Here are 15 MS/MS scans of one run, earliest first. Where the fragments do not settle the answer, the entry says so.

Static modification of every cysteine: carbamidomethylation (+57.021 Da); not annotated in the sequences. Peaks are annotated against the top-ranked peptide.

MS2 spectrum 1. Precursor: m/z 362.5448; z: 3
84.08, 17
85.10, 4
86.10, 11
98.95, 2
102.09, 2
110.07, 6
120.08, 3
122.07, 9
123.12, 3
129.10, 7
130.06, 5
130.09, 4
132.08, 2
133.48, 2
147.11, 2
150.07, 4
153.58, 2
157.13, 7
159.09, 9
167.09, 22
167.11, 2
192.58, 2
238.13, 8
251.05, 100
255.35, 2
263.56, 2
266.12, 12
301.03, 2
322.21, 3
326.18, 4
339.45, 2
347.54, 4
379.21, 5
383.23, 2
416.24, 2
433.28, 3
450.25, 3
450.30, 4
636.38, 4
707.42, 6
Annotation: no assignments
Best match: unassigned

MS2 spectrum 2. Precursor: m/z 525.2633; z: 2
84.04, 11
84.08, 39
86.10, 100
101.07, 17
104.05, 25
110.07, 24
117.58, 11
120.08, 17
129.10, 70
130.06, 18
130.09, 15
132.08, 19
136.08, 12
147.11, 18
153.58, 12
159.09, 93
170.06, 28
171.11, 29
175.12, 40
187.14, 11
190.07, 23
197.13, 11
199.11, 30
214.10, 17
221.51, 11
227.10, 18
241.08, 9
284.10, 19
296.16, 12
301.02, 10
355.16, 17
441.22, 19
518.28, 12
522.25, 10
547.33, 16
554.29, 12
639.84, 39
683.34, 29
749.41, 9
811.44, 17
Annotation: no assignments
Best match: no confident match

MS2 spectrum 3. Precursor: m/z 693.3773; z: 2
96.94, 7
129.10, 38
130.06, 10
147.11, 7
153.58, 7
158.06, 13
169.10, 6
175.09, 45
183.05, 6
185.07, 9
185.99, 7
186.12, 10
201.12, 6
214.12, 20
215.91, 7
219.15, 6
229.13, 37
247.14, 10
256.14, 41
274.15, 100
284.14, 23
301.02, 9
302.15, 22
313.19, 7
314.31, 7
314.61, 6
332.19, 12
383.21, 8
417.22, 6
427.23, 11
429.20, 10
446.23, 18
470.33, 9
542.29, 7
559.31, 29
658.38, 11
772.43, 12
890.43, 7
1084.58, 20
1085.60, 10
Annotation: y1-18 129.10; y1 147.11; b2-17 169.10; b2 186.12; b7-18(2+) 383.21
Best match: KGWRAPSVDELK, probability 35%

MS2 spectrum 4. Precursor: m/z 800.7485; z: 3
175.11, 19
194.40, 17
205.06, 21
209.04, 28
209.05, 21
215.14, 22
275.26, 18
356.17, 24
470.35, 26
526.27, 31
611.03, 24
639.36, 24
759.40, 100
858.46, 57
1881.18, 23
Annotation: y4 526.27; y5 639.36; y15(2+) 858.46
Best match: [+42.0106]-TPTETIWIAIGFFGQGLFFGR, probability 60%; or AFHAVIVTNEVGM[+15.9949]GVVPETSLGR with an M+1 precursor, probability 15%
More than one sequence is compatible with the scan.

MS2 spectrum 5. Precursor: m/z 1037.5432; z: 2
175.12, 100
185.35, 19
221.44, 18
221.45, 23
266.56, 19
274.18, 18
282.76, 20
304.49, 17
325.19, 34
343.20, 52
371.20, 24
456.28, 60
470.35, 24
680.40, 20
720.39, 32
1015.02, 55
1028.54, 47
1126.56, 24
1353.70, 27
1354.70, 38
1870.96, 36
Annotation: no assignments
Best match: unidentified

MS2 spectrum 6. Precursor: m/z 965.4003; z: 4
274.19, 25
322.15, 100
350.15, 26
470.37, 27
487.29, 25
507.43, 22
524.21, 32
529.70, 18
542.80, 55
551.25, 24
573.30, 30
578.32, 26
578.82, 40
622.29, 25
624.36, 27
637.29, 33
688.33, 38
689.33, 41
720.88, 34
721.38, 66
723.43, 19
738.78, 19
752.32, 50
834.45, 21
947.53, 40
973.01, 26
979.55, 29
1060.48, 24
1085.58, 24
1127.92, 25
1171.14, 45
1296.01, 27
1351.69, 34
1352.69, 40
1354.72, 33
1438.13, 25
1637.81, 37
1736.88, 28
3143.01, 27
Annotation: no assignments
Best match: no reliable match
Seems to contain ions of: GGVEHAAVLLHAVGEVGESVQQVHNVVR [z=3] - y2 274.19; b7 622.29; y5 624.36; y6 723.43; b9 834.45; b10 947.53; y8 979.55

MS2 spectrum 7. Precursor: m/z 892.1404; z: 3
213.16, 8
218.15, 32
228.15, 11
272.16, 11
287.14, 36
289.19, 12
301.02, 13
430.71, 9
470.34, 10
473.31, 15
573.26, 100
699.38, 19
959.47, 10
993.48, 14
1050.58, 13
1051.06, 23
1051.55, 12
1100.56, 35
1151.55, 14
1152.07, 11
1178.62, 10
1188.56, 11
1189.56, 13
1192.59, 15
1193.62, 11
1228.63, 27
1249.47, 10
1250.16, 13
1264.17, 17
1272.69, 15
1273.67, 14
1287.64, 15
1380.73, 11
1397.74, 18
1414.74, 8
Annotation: no assignments
Best match: none found

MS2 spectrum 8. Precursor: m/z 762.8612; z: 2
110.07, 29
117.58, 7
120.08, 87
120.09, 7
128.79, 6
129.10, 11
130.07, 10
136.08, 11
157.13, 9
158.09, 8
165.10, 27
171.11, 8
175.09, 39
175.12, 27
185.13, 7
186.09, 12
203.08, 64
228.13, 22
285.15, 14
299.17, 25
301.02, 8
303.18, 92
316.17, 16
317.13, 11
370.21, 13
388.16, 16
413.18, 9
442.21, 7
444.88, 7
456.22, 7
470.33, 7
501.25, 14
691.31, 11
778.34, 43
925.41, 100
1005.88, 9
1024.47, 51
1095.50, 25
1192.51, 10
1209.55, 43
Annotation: no assignments
Best match: no reliable match

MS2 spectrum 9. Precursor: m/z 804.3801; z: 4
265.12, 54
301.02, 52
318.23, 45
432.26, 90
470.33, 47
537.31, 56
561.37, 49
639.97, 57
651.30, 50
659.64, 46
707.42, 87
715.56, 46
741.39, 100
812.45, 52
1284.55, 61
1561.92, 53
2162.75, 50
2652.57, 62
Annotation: no assignments
Best match: not identified

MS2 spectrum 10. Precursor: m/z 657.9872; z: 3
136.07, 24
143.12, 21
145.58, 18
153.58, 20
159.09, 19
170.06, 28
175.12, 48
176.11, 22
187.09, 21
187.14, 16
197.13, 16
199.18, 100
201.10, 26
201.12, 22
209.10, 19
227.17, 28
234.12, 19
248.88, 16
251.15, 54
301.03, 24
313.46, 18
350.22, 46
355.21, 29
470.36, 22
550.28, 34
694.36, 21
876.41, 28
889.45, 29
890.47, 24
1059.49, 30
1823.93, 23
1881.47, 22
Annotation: no assignments
Best match: unidentified

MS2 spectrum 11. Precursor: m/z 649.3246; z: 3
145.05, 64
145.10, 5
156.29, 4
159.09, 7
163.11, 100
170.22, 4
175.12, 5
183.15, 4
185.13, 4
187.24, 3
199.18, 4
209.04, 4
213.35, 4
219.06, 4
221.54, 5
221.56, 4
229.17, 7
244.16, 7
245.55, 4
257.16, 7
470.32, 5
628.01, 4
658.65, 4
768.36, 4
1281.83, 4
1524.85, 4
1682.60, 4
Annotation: no assignments
Best match: no confident match

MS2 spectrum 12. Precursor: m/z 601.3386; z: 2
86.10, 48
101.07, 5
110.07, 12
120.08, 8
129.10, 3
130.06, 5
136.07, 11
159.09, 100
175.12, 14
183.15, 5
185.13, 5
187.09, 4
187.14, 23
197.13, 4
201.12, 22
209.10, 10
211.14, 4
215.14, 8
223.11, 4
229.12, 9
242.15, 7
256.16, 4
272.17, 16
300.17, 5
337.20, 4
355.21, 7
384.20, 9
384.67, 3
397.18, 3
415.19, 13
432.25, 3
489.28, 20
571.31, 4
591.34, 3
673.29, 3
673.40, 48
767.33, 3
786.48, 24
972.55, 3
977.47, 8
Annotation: imm L/I 86.10; imm W 159.09; y1 175.12; internal-IA 185.13; a2 201.12; b2 229.12; internal-ALG 242.15; internal-LW-28 272.17; internal-LW 300.17; y7(2+) 337.20; b3-18 397.18; b3 415.19; y4 432.25; y5 489.28; y7 673.40; y8 786.48; y9 972.55
Best match: DLWIALGSVAR with an M+1 precursor, probability 85%
Calculated monoisotopic mass: 1199.6663 Da; Order taken from the database: D1-L2, A5-L6, S8-A10

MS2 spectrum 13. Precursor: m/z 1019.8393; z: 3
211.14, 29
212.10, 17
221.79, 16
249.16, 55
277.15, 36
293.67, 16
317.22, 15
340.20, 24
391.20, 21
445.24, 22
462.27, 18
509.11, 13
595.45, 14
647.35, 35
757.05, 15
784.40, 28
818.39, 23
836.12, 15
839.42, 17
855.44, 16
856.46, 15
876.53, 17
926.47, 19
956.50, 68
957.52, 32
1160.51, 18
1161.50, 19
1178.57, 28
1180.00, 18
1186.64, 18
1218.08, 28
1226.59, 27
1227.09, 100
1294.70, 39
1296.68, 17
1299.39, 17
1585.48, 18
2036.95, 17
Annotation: no assignments
Best match: unknown

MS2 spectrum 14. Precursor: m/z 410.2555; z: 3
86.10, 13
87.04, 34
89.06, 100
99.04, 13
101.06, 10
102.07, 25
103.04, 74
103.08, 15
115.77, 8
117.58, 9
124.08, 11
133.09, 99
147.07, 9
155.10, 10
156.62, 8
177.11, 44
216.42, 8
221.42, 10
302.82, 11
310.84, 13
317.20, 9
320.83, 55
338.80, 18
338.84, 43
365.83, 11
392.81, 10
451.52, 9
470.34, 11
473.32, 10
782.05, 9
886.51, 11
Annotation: no assignments
Best match: unknown

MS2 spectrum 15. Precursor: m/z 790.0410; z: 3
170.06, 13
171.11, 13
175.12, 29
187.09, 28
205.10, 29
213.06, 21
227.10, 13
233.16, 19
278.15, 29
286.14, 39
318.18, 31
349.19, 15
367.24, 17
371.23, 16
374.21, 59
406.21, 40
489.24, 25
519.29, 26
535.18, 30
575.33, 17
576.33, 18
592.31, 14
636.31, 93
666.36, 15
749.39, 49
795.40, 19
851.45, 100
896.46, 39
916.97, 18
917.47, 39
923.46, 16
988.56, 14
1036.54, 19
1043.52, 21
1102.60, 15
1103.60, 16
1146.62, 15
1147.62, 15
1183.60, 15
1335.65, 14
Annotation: no assignments
Best match: no confident match

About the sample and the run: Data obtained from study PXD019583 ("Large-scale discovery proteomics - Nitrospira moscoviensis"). The sample was taken from Nitrospira moscoviensis. Proteins were digested with trypsin. Analysis was carried out on Q Exactive.